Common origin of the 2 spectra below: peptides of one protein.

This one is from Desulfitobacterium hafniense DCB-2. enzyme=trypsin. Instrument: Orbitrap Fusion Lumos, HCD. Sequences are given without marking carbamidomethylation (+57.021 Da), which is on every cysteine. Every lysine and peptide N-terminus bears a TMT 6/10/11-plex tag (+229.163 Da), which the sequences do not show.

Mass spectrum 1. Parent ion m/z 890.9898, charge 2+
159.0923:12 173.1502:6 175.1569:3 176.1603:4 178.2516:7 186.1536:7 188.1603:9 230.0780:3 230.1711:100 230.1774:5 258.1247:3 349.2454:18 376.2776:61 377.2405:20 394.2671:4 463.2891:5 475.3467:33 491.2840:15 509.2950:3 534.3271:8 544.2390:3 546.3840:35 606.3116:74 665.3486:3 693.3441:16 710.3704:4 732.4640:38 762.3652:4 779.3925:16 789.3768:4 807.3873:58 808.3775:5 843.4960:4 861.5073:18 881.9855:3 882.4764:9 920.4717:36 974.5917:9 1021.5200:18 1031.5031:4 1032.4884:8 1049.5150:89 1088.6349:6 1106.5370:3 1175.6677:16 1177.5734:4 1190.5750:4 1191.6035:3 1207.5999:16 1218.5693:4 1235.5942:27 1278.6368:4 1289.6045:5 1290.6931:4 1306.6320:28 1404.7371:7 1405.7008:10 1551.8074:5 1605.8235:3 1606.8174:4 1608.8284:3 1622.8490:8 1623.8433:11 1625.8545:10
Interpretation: FNDSNLEWAVK
Certainty: 99%
Peak labels: [(159.0923, "imm W"), (230.0780, "int ND"), (230.1711, "intact tag"), (258.1247, "int WA"), (349.2454, "a1"), (376.2776, "y1"), (377.2405, "b1"), (463.2891, "a2"), (475.3467, "y2"), (491.2840, "b2"), (546.3840, "y3"), (606.3116, "b3"), (665.3486, "a4"), (693.3441, "b4"), (732.4640, "y4"), (779.3925, "a5"), (789.3768, "b5-18"), (807.3873, "b5"), (843.4960, "y5-18"), (861.5073, "y5"), (881.9855, "prec-18^2+"), (882.4764, "prec-17^2+"), (920.4717, "b6"), (974.5917, "y6"), (1021.5200, "a7"), (1031.5031, "b7-18"), (1032.4884, "b7-17"), (1049.5150, "b7"), (1088.6349, "y7"), (1175.6677, "y8"), (1207.5999, "a8"), (1218.5693, "b8-17"), (1235.5942, "b8"), (1278.6368, "a9"), (1289.6045, "b9-17"), (1290.6931, "y9"), (1306.6320, "b9"), (1404.7371, "y10"), (1405.7008, "b10")]

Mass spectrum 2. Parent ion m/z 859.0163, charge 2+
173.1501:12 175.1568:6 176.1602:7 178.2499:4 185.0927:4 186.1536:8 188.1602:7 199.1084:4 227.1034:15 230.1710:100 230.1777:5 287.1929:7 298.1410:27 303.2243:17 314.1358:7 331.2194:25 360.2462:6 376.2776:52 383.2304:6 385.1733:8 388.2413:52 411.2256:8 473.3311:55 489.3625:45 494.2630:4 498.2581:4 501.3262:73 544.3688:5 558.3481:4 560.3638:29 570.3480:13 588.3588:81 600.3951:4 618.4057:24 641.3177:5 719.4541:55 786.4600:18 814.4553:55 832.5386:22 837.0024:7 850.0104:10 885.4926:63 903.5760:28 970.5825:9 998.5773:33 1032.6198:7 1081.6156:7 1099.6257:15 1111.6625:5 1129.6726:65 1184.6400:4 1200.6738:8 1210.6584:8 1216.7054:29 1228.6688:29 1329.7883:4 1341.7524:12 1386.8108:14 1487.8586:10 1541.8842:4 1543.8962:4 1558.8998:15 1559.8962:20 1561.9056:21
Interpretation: TGLSPEAITELK
Certainty: 99%
Peak labels: [(185.0927, "int SP"), (199.1084, "int PE-28"), (227.1034, "int PE"), (230.1710, "intact tag"), (298.1410, "int PEA"), (303.2243, "a1"), (314.1358, "int SPE"), (331.2194, "b1"), (360.2462, "a2"), (376.2776, "y1"), (385.1733, "int SPEA"), (388.2413, "b2"), (411.2256, "int PEAI"), (473.3311, "a3"), (489.3625, "y2"), (501.3262, "b3"), (560.3638, "a4"), (570.3480, "b4-18"), (588.3588, "b4"), (600.3951, "y3-18"), (618.4057, "y3"), (641.3177, "int PEAITE"), (719.4541, "y4"), (786.4600, "a6"), (814.4553, "b6"), (832.5386, "y5"), (850.0104, "prec-18^2+"), (885.4926, "b7"), (903.5760, "y6"), (970.5825, "a8"), (998.5773, "b8"), (1032.6198, "y7"), (1081.6156, "b9-18"), (1099.6257, "b9"), (1111.6625, "y8-18"), (1129.6726, "y8"), (1200.6738, "a10"), (1210.6584, "b10-18"), (1216.7054, "y9"), (1228.6688, "b10"), (1329.7883, "y10"), (1341.7524, "b11"), (1386.8108, "y11")]

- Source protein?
  Ig domain protein (Dhaf_4481, B8FWI4).

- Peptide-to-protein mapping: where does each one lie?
  TGLSPEAITELK (89-100), FNDSNLEWAVK (480-490).

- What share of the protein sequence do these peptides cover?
  Residues covered: 23; residues in the protein: 637; coverage: 4%.